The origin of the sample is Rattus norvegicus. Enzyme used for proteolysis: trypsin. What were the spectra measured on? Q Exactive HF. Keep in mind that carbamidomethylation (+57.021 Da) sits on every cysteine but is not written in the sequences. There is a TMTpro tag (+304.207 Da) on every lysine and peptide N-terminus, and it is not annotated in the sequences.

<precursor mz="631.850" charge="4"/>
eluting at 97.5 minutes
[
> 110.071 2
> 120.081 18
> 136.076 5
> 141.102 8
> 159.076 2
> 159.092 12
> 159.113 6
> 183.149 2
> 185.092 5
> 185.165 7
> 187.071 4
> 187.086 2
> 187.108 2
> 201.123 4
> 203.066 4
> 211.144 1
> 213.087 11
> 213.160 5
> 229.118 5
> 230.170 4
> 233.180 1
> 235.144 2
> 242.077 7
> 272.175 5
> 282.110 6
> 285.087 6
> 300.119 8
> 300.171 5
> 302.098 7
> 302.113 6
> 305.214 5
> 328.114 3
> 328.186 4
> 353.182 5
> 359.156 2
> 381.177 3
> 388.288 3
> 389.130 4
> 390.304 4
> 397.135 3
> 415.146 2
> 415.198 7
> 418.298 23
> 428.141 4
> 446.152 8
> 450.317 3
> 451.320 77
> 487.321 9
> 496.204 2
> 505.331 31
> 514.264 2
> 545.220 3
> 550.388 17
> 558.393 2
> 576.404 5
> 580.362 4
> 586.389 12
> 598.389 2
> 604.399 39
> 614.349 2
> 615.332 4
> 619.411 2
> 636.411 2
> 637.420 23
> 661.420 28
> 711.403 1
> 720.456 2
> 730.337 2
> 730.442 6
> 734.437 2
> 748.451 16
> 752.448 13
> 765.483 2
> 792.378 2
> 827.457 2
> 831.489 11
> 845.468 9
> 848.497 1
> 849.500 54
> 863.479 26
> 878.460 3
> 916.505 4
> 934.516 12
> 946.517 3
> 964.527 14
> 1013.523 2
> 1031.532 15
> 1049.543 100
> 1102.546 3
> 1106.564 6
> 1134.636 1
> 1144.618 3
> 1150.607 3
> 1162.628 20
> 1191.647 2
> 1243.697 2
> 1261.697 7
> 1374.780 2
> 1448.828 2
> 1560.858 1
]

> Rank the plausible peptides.
ISVGSDADLVIWDPDSVK, 99%

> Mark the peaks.
1049.543 b8+, 451.320 y1+, 849.500 y5+, 604.399 b3+, 505.331 b2+, 661.420 b4+, 863.479 b6+, 637.420 y3+, 418.298 b1+, 1162.628 b9+, 550.388 y2+, 748.451 b5+, 1031.532 b8-H2O+, 964.527 y6+, 752.448 y4+, 586.389 b3-H2O+, 934.516 b7+, 159.092 immonium W, 213.087 int DP, 831.489 y5-H2O+, 487.321 b2-H2O+, 845.468 b6-H2O+, 300.119 int PDS, 1261.697 b10+, 302.098 int DAD, 185.165 int LV-CO, 415.198 int IWD, 302.113 int WD, 282.110 int PDS-H2O, 730.442 b5-H2O+, 159.113 int SV-CO, 185.092 int DP-CO, 305.214 cleaved tag, 229.118 int DL, 272.175 int IW-CO, 213.160 int LV, 576.404 a3+, 300.171 int IW, 389.130 int SDAD, 328.186 int DLV, 201.123 int DL-CO, 390.304 a1+, 916.505 b7-H2O+, 203.066 int SD, 187.071 int DA, 1150.607 y7+, 1144.618 b9-H2O+, 328.114 int DPD, 946.517 y6-H2O+, 159.076 int DA-CO, 359.156 int VGSD, 187.108 int SV, 415.146 int DPDS, 734.437 y4-H2O+, 720.456 a5+, 1374.780 b11+, 619.411 y3-H2O+, 514.264 int VIWD, 1560.858 b12+, 1134.636 a9+